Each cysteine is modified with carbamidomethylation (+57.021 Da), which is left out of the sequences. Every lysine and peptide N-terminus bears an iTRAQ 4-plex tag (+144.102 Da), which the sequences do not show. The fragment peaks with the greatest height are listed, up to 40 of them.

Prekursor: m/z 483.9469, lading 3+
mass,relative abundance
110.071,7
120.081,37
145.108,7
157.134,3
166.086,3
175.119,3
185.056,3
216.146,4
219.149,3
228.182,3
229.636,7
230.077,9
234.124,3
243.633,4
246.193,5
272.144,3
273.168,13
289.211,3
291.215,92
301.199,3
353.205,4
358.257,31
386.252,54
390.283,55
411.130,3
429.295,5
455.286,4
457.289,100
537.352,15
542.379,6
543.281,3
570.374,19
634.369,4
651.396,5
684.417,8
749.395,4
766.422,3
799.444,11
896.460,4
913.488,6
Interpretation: AGIALNDNFVK (prob. 99%)
Share of listed intensity explained: 88%
Cleavages seen: 10 of 10
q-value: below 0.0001
Assignments:
y1 291.215
y2 390.283
y3 537.352
y4 651.396
y5 766.422
b1 216.146
b2 273.168
b3 386.252
b4 457.289
b5 570.374
b6 684.417
b7 799.444
b8 913.488
y4-NH3 634.369
y5-NH3 749.395
b8-NH3 896.460
a3 358.257
a4 429.295
a5 542.379
int. ND 230.077
imm F 120.081
whole tag 145.108

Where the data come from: Source species: Mus musculus. The sample: material: sperm; itraq mix: Cmtm4 knockout and wild type. Proteins were subjected to digestion with trypsin. Spectrometer: Q Exactive.